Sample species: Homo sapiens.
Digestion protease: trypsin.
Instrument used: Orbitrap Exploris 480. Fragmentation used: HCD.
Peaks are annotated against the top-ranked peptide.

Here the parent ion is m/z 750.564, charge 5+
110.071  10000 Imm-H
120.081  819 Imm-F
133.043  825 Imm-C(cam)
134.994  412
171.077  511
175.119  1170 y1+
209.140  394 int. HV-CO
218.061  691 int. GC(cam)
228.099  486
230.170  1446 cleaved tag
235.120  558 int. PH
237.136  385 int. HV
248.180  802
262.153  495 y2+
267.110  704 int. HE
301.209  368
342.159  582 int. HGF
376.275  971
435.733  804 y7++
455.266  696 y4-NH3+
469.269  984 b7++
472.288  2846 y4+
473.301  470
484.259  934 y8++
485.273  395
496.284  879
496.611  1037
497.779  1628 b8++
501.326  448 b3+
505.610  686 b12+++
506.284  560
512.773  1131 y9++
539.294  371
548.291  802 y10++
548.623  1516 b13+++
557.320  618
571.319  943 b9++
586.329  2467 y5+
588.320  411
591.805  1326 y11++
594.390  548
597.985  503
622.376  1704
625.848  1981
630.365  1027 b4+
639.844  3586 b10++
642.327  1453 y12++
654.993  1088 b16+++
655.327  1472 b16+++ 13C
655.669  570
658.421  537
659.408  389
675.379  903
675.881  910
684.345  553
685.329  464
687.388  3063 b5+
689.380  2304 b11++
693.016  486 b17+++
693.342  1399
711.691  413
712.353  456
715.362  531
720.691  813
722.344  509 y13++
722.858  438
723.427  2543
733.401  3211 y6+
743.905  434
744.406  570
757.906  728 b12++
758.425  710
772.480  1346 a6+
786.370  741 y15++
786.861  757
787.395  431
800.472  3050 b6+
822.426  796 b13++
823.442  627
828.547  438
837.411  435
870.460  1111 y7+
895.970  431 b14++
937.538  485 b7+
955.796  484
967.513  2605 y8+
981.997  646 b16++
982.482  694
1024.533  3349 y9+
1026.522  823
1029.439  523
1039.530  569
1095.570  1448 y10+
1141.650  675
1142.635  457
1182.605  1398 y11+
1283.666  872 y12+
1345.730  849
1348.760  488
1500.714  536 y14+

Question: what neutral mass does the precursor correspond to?
Taking the proton mass 1.00728 off the m/z and then multiplying by 5 gives 3747.784 Da.

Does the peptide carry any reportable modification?
Yes. Modification entry: a TMT 6/10/11-plex tag on the N-terminus and carbamidomethylation on C21.

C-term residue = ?
That is arginine (R).

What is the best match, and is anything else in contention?
(tmt)-GLTEGLHGFHVHEFGDNTAGC(cam)TSAGPHFNPLSR [very strong, 99%]

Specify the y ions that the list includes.
y1, y2, y4, y5, y6, y7, y8, y9, y10, y11, y12, y13, y14 and y15.